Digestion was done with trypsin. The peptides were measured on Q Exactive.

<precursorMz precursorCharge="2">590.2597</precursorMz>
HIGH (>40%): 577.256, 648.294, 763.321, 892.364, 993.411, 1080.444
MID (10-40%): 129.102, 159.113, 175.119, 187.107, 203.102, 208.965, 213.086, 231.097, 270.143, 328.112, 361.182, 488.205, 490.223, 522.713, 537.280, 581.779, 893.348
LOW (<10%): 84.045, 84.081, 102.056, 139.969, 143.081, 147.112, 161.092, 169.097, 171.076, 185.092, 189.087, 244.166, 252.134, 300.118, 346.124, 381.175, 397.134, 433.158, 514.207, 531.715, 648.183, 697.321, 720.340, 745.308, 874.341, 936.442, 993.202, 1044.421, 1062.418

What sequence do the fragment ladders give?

With m/z 590.2597 and charge 2+, the precursor has a neutral mass of 1178.505 Da.

The y series is read from the C-terminus and starts from water plus a proton (19.018):
y1 175.119: +156.101 = R
y ion 361.182: +186.063 = perhaps W, or A + D, or E + G (order unknown)
y ion 490.223: +129.041 = E
y ion 577.256: +87.033 = S
y ion 648.294: +71.038 = A
y ion 763.321: +115.027 = D
y ion 892.364: +129.043 = E
y ion 993.411: +101.047 = T
y ion 1080.444: +87.033 = S
From the last y ion to the intact peptide (MH+): 99.07 = V

The steps fix VSTEDASE[gap 186.063]R, where a mass stands for residues that they leave open.

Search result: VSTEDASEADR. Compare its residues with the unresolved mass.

AD weighs 186.064, for the gap of 186.063.
Total: 1178.505 Da calculated, 1178.505 Da from the precursor.

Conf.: 99%
Annotated peaks: imm E-H2O = 84.045 | imm E = 102.056 | a2 = 159.113 | int. ST-CO = 161.092 | b2-H2O = 169.097 | int. ST-H2O = 171.076 | y1 = 175.119 | b2 = 187.107 | int. ST = 189.087 | int. TE-CO = 203.102 | int. TE-H2O = 213.086 | int. TE = 231.097 | b3-H2O = 270.143 | int. TED-H2O = 328.112 | int. TED = 346.124 | y3 = 361.182 | int. STED = 433.158 | y9-H2O++ = 488.205 | y4 = 490.223 | y10-H2O++ = 531.715 | y5 = 577.256 | y6 = 648.294 | y7-H2O = 745.308 | y7 = 763.321 | y8 = 892.364 | y9 = 993.411 | y10 = 1080.444